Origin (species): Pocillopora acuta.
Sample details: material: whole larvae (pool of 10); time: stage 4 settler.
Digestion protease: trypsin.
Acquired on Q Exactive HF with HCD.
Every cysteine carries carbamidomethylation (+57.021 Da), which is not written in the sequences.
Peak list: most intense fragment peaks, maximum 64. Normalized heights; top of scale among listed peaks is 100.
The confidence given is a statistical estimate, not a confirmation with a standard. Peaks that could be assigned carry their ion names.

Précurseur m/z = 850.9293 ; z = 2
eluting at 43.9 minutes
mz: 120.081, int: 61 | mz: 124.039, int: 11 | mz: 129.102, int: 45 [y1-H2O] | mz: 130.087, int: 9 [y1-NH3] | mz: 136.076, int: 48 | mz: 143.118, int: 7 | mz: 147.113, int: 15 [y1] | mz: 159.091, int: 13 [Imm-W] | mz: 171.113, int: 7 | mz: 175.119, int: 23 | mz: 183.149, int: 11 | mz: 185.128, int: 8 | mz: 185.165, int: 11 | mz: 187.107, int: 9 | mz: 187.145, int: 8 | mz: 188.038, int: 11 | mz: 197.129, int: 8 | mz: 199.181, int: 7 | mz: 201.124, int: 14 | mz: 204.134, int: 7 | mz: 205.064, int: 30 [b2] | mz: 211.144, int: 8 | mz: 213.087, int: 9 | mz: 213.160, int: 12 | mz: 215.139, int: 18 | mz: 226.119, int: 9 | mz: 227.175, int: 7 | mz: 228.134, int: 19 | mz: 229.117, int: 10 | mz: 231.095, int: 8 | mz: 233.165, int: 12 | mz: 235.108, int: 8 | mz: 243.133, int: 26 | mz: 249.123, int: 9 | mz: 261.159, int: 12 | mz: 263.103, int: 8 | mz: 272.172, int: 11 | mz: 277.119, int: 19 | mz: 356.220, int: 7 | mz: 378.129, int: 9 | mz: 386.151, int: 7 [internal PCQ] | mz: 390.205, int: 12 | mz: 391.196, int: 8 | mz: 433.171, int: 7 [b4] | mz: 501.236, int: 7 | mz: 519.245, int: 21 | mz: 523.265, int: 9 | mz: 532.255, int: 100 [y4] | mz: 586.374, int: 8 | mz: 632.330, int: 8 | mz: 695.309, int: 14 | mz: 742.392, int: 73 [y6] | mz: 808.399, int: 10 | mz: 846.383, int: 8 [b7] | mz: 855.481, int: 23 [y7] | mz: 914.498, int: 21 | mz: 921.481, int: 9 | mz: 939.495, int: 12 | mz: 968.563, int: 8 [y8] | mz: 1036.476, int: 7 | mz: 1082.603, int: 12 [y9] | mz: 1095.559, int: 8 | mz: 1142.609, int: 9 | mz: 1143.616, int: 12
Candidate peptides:
1. GM[+15.9949]IDWNLLPLPCQK: 0.99
Mass error: +0.9 ppm
Intensity explained: 35%
Backbone bonds with an ion: 8 of 13
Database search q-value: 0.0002
Neutral mass: 1699.844 Da